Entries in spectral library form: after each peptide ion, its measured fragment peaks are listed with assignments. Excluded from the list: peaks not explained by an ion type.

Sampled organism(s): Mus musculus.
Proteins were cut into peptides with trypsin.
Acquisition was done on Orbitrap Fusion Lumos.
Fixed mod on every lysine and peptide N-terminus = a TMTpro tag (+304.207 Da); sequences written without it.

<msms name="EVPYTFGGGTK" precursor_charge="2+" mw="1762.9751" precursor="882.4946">
<mz>233.128 261.122 305.212 344.158 362.168 406.261 434.255 434.290 451.318 505.329 533.323 552.364 609.387 630.376 666.409 723.429 765.444 793.438 870.497 873.983 876.471 894.486 971.544 1023.548 1041.553 1134.607 1212.620 1213.644 1231.659 1330.730</mz>
<intensity>0.023 0.038 0.133 0.033 0.031 0.103 1.000 0.036 0.222 0.198 0.817 0.085 0.101 0.032 0.146 0.315 0.040 0.105 0.258 0.064 0.026 0.107 0.215 0.036 0.028 0.055 0.047 0.058 0.793 0.107</intensity>
<label>"int PY-CO" "int PY" "intact tag" "int PYT-H2O" "int PYT" "a1" "b1" "y1-NH3" "y1" "a2" "b2" "y2" "y3" "b3" "y4" "y5" "a4" "b4" "y6" "precursor-NH3^2" "b5-H2O" "b5" "y7" "b6-H2O" "b6" "y8" "b9" "y9-H2O" "y9" "y10"</label>
</msms>
Probability correct: 99%

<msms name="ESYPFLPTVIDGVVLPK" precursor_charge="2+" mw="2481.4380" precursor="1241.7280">
<mz>245.128 272.124 305.214 358.212 406.262 434.256 451.319 521.287 526.286 548.372 656.357 661.456 666.340 684.351 760.524 900.476 916.612 928.470 1013.559 1041.555 1239.652 1338.721</mz>
<intensity>0.054 0.040 0.139 0.044 0.061 0.152 0.191 0.247 0.044 1.000 0.169 0.252 0.085 0.499 0.070 0.108 0.045 0.365 0.101 0.553 0.059 0.044</intensity>
<label>"int PF" "int DGV" "intact tag" "int PFL" "a1" "b1" "y1" "b2" "int PTVID" "y2" "a3" "y3" "b3-H2O" "b3" "y4" "a5" "y6" "b5" "a6" "b6" "b8" "b9"</label>
</msms>
Probability correct: 99%